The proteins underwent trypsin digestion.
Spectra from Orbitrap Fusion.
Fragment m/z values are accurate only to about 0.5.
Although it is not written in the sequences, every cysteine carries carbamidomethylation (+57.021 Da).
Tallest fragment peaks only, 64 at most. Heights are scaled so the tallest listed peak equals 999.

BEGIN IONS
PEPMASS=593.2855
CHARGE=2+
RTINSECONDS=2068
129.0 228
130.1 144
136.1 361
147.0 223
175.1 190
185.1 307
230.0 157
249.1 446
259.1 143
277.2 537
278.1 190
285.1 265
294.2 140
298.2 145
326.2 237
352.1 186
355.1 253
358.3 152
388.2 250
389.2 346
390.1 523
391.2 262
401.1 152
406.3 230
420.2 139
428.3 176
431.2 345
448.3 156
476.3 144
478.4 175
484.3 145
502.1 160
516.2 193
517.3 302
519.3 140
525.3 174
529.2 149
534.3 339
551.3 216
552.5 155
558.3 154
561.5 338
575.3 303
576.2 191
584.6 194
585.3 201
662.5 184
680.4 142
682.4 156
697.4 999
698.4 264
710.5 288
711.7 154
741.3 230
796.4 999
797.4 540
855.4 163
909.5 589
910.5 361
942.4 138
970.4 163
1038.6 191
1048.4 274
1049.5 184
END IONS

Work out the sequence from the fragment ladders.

Charge 2+ and m/z 593.2855 put the neutral mass of the precursor at 1184.556 Da.

From a start of water plus a proton (19.018), the y ions read from the C-terminal end:
y1 147.0: +128.0 = K/Q
y2 278.1: +131.1 = M
y3 406.3: +128.2 = K/Q
y4 534.3: +128.0 = K/Q
y5 697.4: +163.1 = Y
y6 796.4: +99.0 = V
y7 909.5: +113.1 = L/I
y8 1038.6: +129.1 = E
The gap from the last y ion to the whole peptide (MH+) is 147.0, which corresponds to tentatively F, or M(+15.99)

Series: b; read from: N-terminus; start: a proton (1.007):
b2 277.2: +276.2 = a gap consistent with E + F, or E + M(+15.99), or L/I + Y
b3 390.1: +112.9 = L/I

What the steps support is {147.0}ELVY(K/Q)(K/Q)M(K/Q); they leave the rest open. Any L could be I.

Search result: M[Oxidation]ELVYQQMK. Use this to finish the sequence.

147.0 = M[Oxidation] (calculated 147.035)
Calculated mass 1184.557 Da; observed 1184.556 Da.

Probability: 99%
Peak annotations: y1-H2O at 129.0 | Imm-Y at 136.1 | y1 at 147.0 | a2 at 249.1 | b2-H2O at 259.1 | b2 at 277.2 | y2 at 278.1 | y3-H2O at 388.2 | y3-NH3 at 389.2 | b3 at 390.1 | y3 at 406.3 | y4 at 534.3 | y5 at 697.4 | y5 13C at 698.4 | y6 at 796.4 | y6 13C at 797.4 | y7 at 909.5 | y7 13C at 910.5 | y8 at 1038.6